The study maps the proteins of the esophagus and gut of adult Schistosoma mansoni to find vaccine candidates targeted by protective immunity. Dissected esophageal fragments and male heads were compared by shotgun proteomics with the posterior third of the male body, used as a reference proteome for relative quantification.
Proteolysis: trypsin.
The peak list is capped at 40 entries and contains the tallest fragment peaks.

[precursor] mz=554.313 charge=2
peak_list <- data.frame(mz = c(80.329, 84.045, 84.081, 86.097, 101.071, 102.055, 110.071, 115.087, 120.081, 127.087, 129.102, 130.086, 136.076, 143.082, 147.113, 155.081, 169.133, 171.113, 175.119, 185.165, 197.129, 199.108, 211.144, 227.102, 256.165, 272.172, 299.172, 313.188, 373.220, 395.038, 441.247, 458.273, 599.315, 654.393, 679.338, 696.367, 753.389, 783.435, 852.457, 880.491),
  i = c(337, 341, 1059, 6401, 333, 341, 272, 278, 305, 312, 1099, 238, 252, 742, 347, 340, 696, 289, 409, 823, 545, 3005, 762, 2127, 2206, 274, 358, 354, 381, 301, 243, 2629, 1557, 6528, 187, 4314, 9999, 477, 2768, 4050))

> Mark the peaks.
175.119 y_1 +R | 272.172 y_2 +P | 373.220 y_3 +T | 599.315 y_5 +PE | 696.367 y_6 +P | 753.389 y_7 +G | 852.457 y_8 +V | 143.082 b_2 +AA | 256.165 b_3 +L | 679.338 y_6-NH3 | 115.087 a_2 | 127.087 int. GP-CO | 155.081 int. GP | 171.113 int. TP-CO | 199.108 int. TP | 227.102 int. PE | 84.045 immonium E-H2O | 86.097 immonium L/I | 102.055 immonium E

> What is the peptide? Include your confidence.
AALVGPPETPR, probability 99%

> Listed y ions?
y1, y2, y3, y5, y6, y7 and y8.

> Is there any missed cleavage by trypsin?
None.

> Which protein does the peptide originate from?
Eukaryotic translation initiation factor 3 subunit C (G4LYI7), residues 687 to 697 (shared; other genes: 1).